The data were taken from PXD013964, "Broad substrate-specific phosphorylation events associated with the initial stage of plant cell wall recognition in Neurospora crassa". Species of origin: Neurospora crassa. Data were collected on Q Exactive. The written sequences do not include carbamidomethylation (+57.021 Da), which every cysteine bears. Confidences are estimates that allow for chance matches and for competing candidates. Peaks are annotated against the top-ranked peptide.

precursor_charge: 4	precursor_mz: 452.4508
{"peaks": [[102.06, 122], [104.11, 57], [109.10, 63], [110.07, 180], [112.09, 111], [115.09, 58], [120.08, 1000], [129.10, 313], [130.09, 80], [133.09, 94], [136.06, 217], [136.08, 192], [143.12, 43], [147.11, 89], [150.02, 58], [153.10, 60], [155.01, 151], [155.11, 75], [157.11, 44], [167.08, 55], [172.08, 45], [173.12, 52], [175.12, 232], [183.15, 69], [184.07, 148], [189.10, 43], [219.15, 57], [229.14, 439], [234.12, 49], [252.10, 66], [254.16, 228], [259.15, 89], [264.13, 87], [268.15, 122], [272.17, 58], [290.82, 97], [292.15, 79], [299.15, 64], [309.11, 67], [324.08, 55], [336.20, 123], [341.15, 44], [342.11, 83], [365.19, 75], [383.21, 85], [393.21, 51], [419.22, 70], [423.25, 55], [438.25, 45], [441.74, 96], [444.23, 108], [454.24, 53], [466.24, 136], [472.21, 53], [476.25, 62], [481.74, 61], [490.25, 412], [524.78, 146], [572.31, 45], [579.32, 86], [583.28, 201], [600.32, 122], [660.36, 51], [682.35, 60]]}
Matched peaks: 175.12 [y1], 272.17 [y2], 393.21 [y6^2], 441.74 [y7^2], 254.16 [b2], 383.21 [b3], 157.11 [y1-H2O], 476.25 [y8-H3PO4^2], 524.78 [y9-H3PO4^2], 365.19 [b3-H2O], 466.24 [b4-H3PO4], 102.06 [imm(E)], 110.07 [imm(H)], 112.09 [imm(R-NH3)], 136.08 [imm(Y)]
Possible sequences:
1. RPET(ph)PPS(ph)PGYHRPR (0.99)
Chemical formula: C72H113N25O26P2; Calculated monoisotopic mass: 1805.7764 Da; Matched intensity: 24%; Stretches of unproven order: R1-P2, T4-S7, G9-R12